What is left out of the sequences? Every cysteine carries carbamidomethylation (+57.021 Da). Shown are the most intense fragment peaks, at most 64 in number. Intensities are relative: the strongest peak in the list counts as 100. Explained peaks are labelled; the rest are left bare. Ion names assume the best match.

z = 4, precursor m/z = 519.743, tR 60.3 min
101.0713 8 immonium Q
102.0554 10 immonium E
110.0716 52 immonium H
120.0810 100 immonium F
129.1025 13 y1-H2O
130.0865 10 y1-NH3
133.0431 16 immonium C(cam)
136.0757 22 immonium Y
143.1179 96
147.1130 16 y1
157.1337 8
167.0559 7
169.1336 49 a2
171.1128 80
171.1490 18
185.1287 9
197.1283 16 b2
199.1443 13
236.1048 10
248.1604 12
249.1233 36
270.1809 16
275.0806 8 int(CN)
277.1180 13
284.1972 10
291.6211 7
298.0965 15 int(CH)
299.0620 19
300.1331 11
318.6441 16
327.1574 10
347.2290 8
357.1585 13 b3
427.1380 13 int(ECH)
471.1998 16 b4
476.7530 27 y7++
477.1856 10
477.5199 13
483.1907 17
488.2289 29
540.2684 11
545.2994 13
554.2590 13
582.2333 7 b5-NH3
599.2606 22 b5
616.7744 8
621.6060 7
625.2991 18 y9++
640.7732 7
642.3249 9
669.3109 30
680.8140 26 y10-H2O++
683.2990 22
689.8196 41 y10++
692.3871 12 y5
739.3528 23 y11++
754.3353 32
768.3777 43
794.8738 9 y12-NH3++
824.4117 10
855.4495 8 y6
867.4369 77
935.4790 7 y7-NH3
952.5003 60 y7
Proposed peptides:
1. PVCNQVECHPYFNQRK - 99%
Mods: only the fixed ones | Chemical formula: C89H134N28O26S2 | Calculated monoisotopic mass: 2074.9465 Da | Matched intensity: 46% | Measured neutral mass: 2074.943 Da

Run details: The sample under study is from Homo sapiens. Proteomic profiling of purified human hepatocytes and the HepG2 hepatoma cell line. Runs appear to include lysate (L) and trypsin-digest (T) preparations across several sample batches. Sample conditions: method: Q Exactive, LC-MS/MS. The digesting enzyme was trypsin. Fragmentation mode: HCD.